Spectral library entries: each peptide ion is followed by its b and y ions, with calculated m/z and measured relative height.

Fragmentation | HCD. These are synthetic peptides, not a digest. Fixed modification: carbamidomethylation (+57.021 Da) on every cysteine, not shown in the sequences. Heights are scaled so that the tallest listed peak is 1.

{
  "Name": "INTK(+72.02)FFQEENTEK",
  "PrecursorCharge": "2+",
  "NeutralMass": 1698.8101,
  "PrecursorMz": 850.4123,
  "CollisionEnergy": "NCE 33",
  "productMz": [147.113, 228.134, 276.155, 329.182, 377.203, 476.250, 491.246, 529.298, 605.293, 620.289, 676.366, 686.325, 749.331, 823.435, 877.390, 1024.458, 1171.527, 1209.579, 1371.643, 1472.690, 1586.733],
  "rel": [0.16, 0.36, 0.06, 0.17, 0.11, 0.02, 0.23, 0.03, 0.04, 0.23, 0.04, 0.02, 0.32, 0.02, 0.25, 0.78, 1.00, 0.19, 0.21, 0.19, 0.04],
  "annotation": ["y1+", "b2+", "y2+", "b3+", "y3+", "b7++", "y4+", "b4+", "b9++", "y5+", "b5+", "y10++", "y6+", "b6+", "y7+", "y8+", "y9+", "b9+", "y10+", "y11+", "y12+"]
}

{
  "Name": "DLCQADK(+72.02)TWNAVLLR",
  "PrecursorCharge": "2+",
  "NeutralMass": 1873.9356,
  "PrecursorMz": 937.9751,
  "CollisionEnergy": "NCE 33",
  "productMz": [175.119, 229.118, 288.203, 401.287, 500.355, 571.393, 685.436, 871.515, 972.562, 1172.679, 1287.706, 1358.743, 1486.801],
  "rel": [0.48, 0.24, 0.29, 0.49, 0.21, 0.24, 0.38, 0.63, 0.94, 0.53, 1.00, 0.82, 0.28],
  "annotation": ["y1+", "b2+", "y2+", "y3+", "y4+", "y5+", "y6+", "y7+", "y8+", "y9+", "y10+", "y11+", "y12+"]
}

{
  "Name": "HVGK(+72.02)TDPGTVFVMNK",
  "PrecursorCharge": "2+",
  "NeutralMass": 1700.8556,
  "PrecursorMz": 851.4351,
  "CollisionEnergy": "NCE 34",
  "productMz": [147.113, 237.135, 261.156, 392.196, 491.265, 494.272, 606.306, 638.333, 710.347, 965.469, 992.523, 1064.537, 1211.605, 1310.674, 1465.736],
  "rel": [0.58, 0.87, 0.59, 0.49, 0.23, 0.29, 0.26, 0.19, 1.00, 0.45, 0.87, 0.80, 0.88, 0.43, 0.52],
  "annotation": ["y1+", "b2+", "y2+", "y3+", "y4+", "b4+", "b11++", "y5+", "b6+", "b9+", "y9+", "b10+", "b11+", "b12+", "y13+"]
}

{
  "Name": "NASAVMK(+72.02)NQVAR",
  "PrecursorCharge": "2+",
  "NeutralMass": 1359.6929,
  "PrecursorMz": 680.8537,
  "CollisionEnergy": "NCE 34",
  "productMz": [175.119, 186.087, 246.156, 273.119, 344.156, 345.224, 394.225, 443.225, 459.745, 473.283, 509.279, 574.265, 587.326, 787.442, 918.483, 1017.551, 1088.588, 1175.620, 1246.657],
  "rel": [0.11, 0.36, 0.11, 0.07, 0.10, 0.06, 0.01, 0.08, 0.04, 0.06, 0.01, 0.03, 0.28, 0.43, 1.00, 0.56, 0.41, 0.46, 0.01],
  "annotation": ["y1+", "b2+", "y2+", "b3+", "b4+", "y3+", "y6++", "b5+", "y7++", "y4+", "y8++", "b6+", "y5+", "y6+", "y7+", "y8+", "y9+", "y10+", "y11+"]
}

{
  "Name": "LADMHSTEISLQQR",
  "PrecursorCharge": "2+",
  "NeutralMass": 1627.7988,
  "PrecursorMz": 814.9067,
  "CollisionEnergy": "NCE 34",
  "productMz": [175.119, 185.128, 300.155, 303.178, 431.196, 431.236, 544.320, 568.255, 599.812, 631.352, 655.287, 665.333, 722.846, 744.436, 756.334, 758.365, 873.479, 885.377, 974.527, 998.461, 1061.559, 1085.493, 1198.617, 1326.636],
  "rel": [0.34, 0.07, 0.38, 0.08, 0.02, 0.06, 0.06, 0.14, 0.20, 0.23, 0.08, 0.04, 0.04, 0.23, 0.03, 0.06, 0.18, 0.07, 0.52, 0.04, 1.00, 0.04, 0.35, 0.03],
  "annotation": ["y1+", "b2+", "b3+", "y2+", "b4+", "y3+", "y4+", "b5+", "y10++", "y5+", "b6+", "y11++", "y12++", "y6+", "b7+", "y13++", "y7+", "b8+", "y8+", "b9+", "y9+", "b10+", "y10+", "b12+"]
}

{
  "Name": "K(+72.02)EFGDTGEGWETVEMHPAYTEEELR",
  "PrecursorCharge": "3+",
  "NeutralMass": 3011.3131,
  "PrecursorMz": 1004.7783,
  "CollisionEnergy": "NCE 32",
  "productMz": [175.119, 288.203, 330.166, 404.180, 417.246, 477.234, 497.212, 534.256, 546.288, 554.269, 622.799, 649.283, 675.331, 750.330, 752.840, 776.378, 807.352, 852.898, 917.420, 936.395, 939.442, 953.402, 1010.459, 1037.447, 1038.970, 1103.491, 1107.532, 1118.978, 1132.002, 1179.495, 1182.526, 1240.040, 1244.591, 1268.550, 1308.538, 1342.084, 1375.631, 1406.606, 1409.586, 1504.674, 1508.654, 1603.742, 1637.697, 1704.790, 1768.737, 1833.832, 1905.796],
  "rel": [0.11, 0.19, 1.00, 0.01, 0.06, 0.48, 0.01, 0.03, 0.07, 0.03, 0.13, 0.13, 0.04, 0.07, 0.06, 0.07, 0.05, 0.06, 0.09, 0.08, 0.07, 0.01, 0.09, 0.01, 0.17, 0.07, 0.84, 0.01, 0.19, 0.01, 0.25, 0.10, 0.08, 0.31, 0.04, 0.40, 0.07, 0.03, 0.01, 0.13, 0.01, 0.03, 0.01, 0.03, 0.01, 0.02, 0.01],
  "annotation": ["y1+", "y2+", "b2+", "b7++", "y3+", "b3+", "b9++", "b4+", "y4+", "y9++", "y10++", "b5+", "y5+", "b6+", "y12++", "y6+", "b7+", "y14++", "y15++", "b8+", "y7+", "b16++", "y16++", "b18++", "y17++", "y18++", "y9+", "b19++", "y19++", "b10+", "y20++", "y21++", "y10+", "y22++", "b11+", "y23++", "y11+", "y24++", "b12+", "y12+", "b13+", "y13+", "b14+", "y14+", "b15+", "y15+", "b16+"]
}

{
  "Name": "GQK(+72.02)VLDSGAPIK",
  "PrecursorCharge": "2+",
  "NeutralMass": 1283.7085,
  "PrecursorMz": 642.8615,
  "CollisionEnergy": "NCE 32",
  "productMz": [147.113, 186.087, 260.197, 357.250, 386.203, 485.272, 485.308, 513.267, 572.340, 614.351, 687.367, 713.383, 800.451, 899.520, 928.473, 1025.526, 1099.636],
  "rel": [0.24, 0.38, 0.06, 0.65, 1.00, 0.19, 0.09, 0.02, 0.34, 0.04, 0.54, 0.01, 0.91, 0.37, 0.03, 0.01, 0.20],
  "annotation": ["y1+", "b2+", "y2+", "y3+", "b3+", "b4+", "y5+", "b10++", "y6+", "y11++", "y7+", "b6+", "y8+", "y9+", "b9+", "b10+", "y10+"]
}